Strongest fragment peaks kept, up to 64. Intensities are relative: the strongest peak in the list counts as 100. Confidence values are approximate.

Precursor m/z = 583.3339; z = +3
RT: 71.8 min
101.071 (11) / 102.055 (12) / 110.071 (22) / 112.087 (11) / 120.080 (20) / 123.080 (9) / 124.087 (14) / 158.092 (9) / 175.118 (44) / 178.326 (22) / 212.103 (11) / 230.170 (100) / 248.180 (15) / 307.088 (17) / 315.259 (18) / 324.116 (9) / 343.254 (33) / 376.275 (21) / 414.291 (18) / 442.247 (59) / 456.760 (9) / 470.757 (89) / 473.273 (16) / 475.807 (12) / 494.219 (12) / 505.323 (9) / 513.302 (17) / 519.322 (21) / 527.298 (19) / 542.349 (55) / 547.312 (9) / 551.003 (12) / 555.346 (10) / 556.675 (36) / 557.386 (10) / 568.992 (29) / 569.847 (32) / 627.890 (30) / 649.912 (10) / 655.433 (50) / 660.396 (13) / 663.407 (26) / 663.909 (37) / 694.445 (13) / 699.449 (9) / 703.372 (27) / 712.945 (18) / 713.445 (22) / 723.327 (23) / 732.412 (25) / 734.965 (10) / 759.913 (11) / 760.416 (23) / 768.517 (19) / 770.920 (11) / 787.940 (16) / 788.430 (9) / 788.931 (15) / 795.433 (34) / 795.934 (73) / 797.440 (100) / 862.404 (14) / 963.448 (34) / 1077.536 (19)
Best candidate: (+229.16)-LAQLITRTQAVC(+45.99)R
Certainty: 0.50
Other contenders: (+229.16)-LAQIITRTQAVC(+45.99)R 0.50
Neutral mass: 1746.980 Da
Identified fragments (top candidate):
m/z 175.12: y1
m/z 324.12: y2
m/z 494.22: y4
m/z 723.33: y6
m/z 703.37: y12^2
m/z 343.25: b1
m/z 414.29: b2
m/z 542.35: b3
m/z 655.43: b4
m/z 768.52: b5
m/z 627.89: b9^2
m/z 663.41: b10^2
m/z 712.95: b11^2
m/z 158.09: y1-NH3
m/z 307.09: y2-NH3
m/z 862.40: y7-NH3
m/z 963.45: y8-NH3
m/z 555.35: b8-NH3^2
m/z 315.26: a1
m/z 101.07: imm. Q
m/z 112.09: imm. R-NH3
m/z 230.17: cleaved tag
m/z 663.91: b10^2 M+1
m/z 713.45: b11^2 M+1

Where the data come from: Sample species: Mus musculus. Sample details: strain: C57BL/6J; material: quadriceps muscle; extract: TiO2 phosphopeptide enrichment (acetyl-lysine flow-through); sex: female; mixed groups: young, aged, aged + Corylin, pooled reference. Protein digestion was performed with trypsin. Acquisition was done on Orbitrap Fusion Lumos.